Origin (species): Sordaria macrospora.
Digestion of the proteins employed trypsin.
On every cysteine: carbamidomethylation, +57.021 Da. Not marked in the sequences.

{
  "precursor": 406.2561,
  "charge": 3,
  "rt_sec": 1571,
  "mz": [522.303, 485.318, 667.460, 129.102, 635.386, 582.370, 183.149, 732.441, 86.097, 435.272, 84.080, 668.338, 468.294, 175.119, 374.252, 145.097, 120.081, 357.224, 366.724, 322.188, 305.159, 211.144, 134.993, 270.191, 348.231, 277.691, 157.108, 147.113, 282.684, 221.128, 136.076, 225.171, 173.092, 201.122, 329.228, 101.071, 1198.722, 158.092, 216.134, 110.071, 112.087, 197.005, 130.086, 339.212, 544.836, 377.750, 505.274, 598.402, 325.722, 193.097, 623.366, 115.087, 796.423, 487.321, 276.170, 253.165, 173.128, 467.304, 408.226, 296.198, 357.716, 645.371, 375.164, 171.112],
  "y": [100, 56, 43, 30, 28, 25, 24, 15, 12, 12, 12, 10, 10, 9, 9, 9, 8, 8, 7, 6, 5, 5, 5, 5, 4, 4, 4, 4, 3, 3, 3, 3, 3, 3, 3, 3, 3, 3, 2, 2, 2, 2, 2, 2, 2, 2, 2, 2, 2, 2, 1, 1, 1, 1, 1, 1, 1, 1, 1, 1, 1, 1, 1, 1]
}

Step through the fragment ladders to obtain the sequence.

A precursor at m/z 406.2561 with charge 3+ means a neutral mass of 1215.746 Da.

y fragments, read from the C-terminus, starting with one water and one proton (19.018):
y1 175.119: +156.101 = R
y2 322.188: +147.069 = F
y3 435.272: +113.084 = L/I
y4 522.303: +87.031 = S
y5 635.386: +113.083 = L/I
y6 732.441: +97.055 = P
Taking the last y ion from MH+ leaves 484.31 = an unassigned stretch

b ladder (N-terminus first), start = proton (1.007):
b2 270.191: +269.184 = a gap that may be L/I + R (this step gives no order)
b3 357.224: +87.033 = S
b4 485.318: +128.094 = K
b5 582.370: +97.052 = P

So far the sequence reads [gap 269.184]SKPLSLFR, with masses in place of the unread parts. Read L as L or I.

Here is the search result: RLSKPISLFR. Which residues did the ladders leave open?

The gap of 269.184 is RL, calculated 269.185.
The whole peptide comes to 1215.745 Da, against 1215.746 measured.

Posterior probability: 99%
Peak annotations: 522.30 [y4]; 485.32 [b4]; 635.39 [y5]; 582.37 [b5]; 183.15 [internal PI-28]; 732.44 [y6]; 86.10 [L/I immonium]; 435.27 [y3]; 84.08 [K-17 immonium]; 468.29 [b4-17]; 175.12 [y1]; 120.08 [F immonium]; 357.22 [b3]; 366.72 [y6(2+)]; 322.19 [y2]; 305.16 [y2-17]; 211.14 [internal PI]; 270.19 [b2]; 348.23 [b6(2+)]; 157.11 [y1-18]; 282.68 [b5-18(2+)]; 201.12 [internal LS]; 329.23 [a3]; 158.09 [y1-17]; 216.13 [internal SK]; 112.09 [R-17 immonium]; 339.21 [b3-18]; 505.27 [y4-17]; 253.17 [b2-17]; 173.13 [internal LS-28]; 467.30 [b4-18]; 357.72 [y6-18(2+)]